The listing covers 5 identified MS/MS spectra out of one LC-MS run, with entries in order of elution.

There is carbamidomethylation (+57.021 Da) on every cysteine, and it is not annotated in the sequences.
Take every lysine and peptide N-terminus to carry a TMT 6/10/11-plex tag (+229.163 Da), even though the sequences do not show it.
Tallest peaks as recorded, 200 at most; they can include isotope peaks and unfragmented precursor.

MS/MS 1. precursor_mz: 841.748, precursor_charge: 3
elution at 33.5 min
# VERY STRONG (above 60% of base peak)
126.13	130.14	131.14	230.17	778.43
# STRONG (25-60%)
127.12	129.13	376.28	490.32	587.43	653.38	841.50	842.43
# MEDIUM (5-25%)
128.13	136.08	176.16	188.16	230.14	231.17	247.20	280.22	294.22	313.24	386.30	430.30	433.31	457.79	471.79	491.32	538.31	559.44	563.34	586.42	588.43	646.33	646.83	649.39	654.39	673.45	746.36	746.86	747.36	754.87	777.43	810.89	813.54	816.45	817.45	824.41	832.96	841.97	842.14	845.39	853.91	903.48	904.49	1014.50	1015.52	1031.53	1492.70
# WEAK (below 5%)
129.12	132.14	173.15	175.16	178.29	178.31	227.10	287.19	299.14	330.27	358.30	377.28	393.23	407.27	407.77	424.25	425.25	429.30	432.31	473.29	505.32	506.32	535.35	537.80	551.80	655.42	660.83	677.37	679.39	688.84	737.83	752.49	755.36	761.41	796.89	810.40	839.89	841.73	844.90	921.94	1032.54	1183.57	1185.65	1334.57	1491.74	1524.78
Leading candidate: KPEECGCGDQSYYNK selected as M+1 - 0.99
Intensity explained: 62% | Backbone bonds with an ion: 11 of 14 | Precursor neutral mass: 2522.222 Da (M+1 peak)
Marked peaks:
mz,ion
131.14,tag reporter
230.17,tag ion
130.14,tag reporter
126.13,tag reporter
127.12,tag reporter
587.43,b1
129.13,tag reporter
653.38,y3
490.32,y2
376.28,y1
128.13,tag reporter
746.86,b9(2+) isotope
746.36,b9(2+)
903.48,y5
747.36,b9(2+) 2nd isotope
816.45,y4
588.43,b1 isotope
654.39,y3 isotope
136.08,Y immonium
559.44,a1
294.22,b1(2+)
904.49,y5 isotope
817.45,y4 isotope
231.17,tag ion isotope
491.32,y2 isotope
471.79,b4(2+)
1031.53,y6
1014.50,y6-NH3
853.91,b11(2+)
845.39,b11-NH3(2+)
844.90,b11-H2O(2+)
1032.54,y6 isotope
407.27,b3(2+)
688.84,b8(2+)
551.80,b5(2+)
407.77,b3(2+) isotope
132.14,tag reporter isotope
473.29,y2-NH3
377.28,y1 isotope
737.83,b9-NH3(2+)

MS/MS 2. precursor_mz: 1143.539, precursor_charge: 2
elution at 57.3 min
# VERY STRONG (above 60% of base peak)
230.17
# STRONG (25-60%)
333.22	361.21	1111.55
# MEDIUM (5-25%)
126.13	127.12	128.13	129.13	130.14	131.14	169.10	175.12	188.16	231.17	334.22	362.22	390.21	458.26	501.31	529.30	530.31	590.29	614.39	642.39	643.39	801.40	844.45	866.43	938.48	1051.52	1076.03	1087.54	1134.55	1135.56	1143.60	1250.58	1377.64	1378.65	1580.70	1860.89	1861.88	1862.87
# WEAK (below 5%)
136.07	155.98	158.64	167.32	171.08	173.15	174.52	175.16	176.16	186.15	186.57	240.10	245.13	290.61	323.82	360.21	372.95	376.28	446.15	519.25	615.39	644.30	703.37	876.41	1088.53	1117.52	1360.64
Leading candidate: MPAISDQDM[Oxidation]NAYLAEQSR selected as M+1 - 0.99
Intensity explained: 79% | Backbone bonds with an ion: 13 of 17 | Precursor neutral mass: 2285.063 Da (M+1 peak)
Marked peaks:
mz,ion
230.17,tag ion
361.21,b1
333.22,a1
1861.88,y17-CH4SO isotope
529.30,b3
131.14,tag reporter
127.12,tag reporter
126.13,tag reporter
129.13,tag reporter
130.14,tag reporter
1135.56,y10-CH4SO isotope
1378.65,y12-CH4SO isotope
1134.55,y10-CH4SO
1377.64,y12-CH4SO
128.13,tag reporter
642.39,b4
175.12,y1
390.21,y3
231.17,tag ion isotope
334.22,a1 isotope
844.45,b6
866.43,y7
590.29,y5
614.39,a4
1862.87,y17-CH4SO 2nd isotope
362.22,b1 isotope
458.26,b2
643.39,b4 isotope
1860.89,y17-CH4SO
501.31,a3
1087.54,b8
530.31,b3 isotope
1051.52,y9
703.37,y6
519.25,y4
615.39,a4 isotope
245.13,y2-NH3
1088.53,b8 isotope
136.07,Y immonium

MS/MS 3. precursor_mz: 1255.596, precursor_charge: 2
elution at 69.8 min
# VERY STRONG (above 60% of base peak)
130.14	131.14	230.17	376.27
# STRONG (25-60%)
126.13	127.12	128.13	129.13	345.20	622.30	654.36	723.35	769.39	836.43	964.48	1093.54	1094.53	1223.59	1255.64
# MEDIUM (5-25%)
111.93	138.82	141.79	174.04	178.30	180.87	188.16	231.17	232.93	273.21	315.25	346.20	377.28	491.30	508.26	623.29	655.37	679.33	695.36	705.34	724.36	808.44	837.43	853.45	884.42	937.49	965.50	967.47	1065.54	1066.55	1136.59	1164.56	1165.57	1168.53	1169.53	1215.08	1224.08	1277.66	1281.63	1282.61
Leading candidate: DYNTLQEALSNM[Oxidation]DDYDK selected as M+1 - 0.99
Intensity explained: 77% | Backbone bonds with an ion: 14 of 16 | Precursor neutral mass: 2509.177 Da (M+1 peak)
Marked peaks:
mz,ion
376.27,y1
230.17,tag ion
131.14,tag reporter
130.14,tag reporter
127.12,tag reporter
126.13,tag reporter
129.13,tag reporter
345.20,b1
723.35,b4
654.36,y3
1093.54,b7
836.43,b5
964.48,b6
1094.53,b7 isotope
769.39,y4
128.13,tag reporter
622.30,b3
1164.56,b8
1168.53,y8-CH4SO
884.42,y5
1169.53,y8-CH4SO isotope
724.36,b4 isotope
695.36,a4
705.34,b4-H2O
508.26,b2
377.28,y1 isotope
1165.57,b8 isotope
491.30,y2
837.43,b5 isotope
1277.66,b9
1066.55,a7 isotope
808.44,a5
1065.54,a7
346.20,b1 isotope
231.17,tag ion isotope

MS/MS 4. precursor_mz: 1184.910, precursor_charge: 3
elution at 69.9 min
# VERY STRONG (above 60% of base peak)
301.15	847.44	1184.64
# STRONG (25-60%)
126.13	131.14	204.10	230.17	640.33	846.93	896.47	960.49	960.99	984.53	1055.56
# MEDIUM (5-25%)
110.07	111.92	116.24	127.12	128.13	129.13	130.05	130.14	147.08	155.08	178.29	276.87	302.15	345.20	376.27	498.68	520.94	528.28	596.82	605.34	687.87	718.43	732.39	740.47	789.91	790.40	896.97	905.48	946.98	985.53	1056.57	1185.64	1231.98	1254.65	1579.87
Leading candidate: DLFLEHAHSLADNVQPISTETTATNSDNPGQ selected as M+1 - 0.95
Intensity explained: 65% | Backbone bonds with an ion: 15 of 30 | Precursor neutral mass: 3551.708 Da (M+1 peak)
Marked peaks:
mz,ion
301.15,y3
846.93,b13(2+)
640.33,b9(2+)
204.10,y2
960.99,b15(2+) isotope
960.49,b15(2+)
1055.56,b7
896.47,b14(2+)
984.53,b6
131.14,tag reporter
126.13,tag reporter
230.17,tag ion
718.43,b4
345.20,b1
985.53,b6 isotope
130.14,tag reporter
147.08,y1
896.97,b14(2+) isotope
789.91,b12(2+)
687.87,b10-H2O(2+)
127.12,tag reporter
528.28,b7(2+)
732.39,b11(2+)
110.07,H immonium
155.08,int(PG)
302.15,y3 isotope
596.82,b8(2+)
605.34,b3
128.13,tag reporter
129.13,tag reporter

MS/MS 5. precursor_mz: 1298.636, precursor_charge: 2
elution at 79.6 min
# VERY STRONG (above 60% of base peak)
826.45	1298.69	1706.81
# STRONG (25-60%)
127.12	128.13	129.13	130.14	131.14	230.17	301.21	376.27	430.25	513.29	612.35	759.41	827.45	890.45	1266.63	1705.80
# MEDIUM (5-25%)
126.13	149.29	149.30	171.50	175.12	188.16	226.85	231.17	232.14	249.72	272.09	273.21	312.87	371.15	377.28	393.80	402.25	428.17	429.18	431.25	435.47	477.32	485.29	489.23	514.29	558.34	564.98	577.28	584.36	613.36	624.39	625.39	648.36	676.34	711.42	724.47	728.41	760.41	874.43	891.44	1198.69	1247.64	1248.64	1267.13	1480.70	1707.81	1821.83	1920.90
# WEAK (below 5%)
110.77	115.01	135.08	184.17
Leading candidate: AEM[Oxidation]VVDPETMPYLDIANQTGR selected as M+1 - 0.99
Intensity explained: 66% | Backbone bonds with an ion: 10 of 20 | Precursor neutral mass: 2595.257 Da (M+1 peak)
Marked peaks:
mz,ion
826.45,b6-CH4SO
1706.81,y15 isotope
759.41,y7
230.17,tag ion
827.45,b6-CH4SO isotope
1705.80,y15
131.14,tag reporter
301.21,b1
430.25,b2
612.35,b4-CH4SO
513.29,b3-CH4SO
127.12,tag reporter
890.45,b6
128.13,tag reporter
129.13,tag reporter
130.14,tag reporter
760.41,y7 isotope
126.13,tag reporter
402.25,a2
711.42,b5-CH4SO
1247.64,y11
613.36,b4-CH4SO isotope
489.23,int(PYLD)
1707.81,y15 2nd isotope
431.25,b2 isotope
676.34,b4
1248.64,y11 isotope
273.21,a1
514.29,b3-CH4SO isotope
577.28,b3
874.43,y8
175.12,y1
231.17,tag ion isotope
232.14,y2

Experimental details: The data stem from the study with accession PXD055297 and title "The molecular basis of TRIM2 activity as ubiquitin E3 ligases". Species listed for the study: Homo sapiens and Mus musculus. Sample conditions: method: TMT isobaric labelling, high pH reversed-phase fractionation, nanoLC-MS/MS DDA; fraction: fraction 11. Protease for the digest: trypsin. Fragmentation: HCD.